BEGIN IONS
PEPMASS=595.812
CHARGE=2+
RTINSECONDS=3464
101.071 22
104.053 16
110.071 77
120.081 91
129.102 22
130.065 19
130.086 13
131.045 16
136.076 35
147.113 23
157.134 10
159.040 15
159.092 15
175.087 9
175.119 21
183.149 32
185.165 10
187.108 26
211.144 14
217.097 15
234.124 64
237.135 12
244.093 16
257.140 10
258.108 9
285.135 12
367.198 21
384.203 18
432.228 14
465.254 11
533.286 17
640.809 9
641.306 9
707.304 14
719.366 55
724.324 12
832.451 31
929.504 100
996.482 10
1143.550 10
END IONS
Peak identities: 101.07 imm. Q; 104.05 imm. M; 120.08 imm. F; 159.09 imm. W; 175.12 y(1); 183.15 int(PL-CO); 211.14 int(PL); 234.12 a(2); 465.25 y(7)++; 533.29 y(4); 641.31 b(5)-NH3; 719.37 y(5); 832.45 y(6); 929.50 y(7)
Best candidate: NFPLWQVMR (confidence 99%)
PTMs: none
Formula: C56H83N15O12S
Share of listed intensity explained: 52%
Cleavages seen: 5 of 8
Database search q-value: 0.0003
Cleavage: one end was not made by the enzyme
Residues the ladder does not order: N1-F2, Q6-M8

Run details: Digestion of the proteins employed trypsin. Note that fragmentation was by HCD.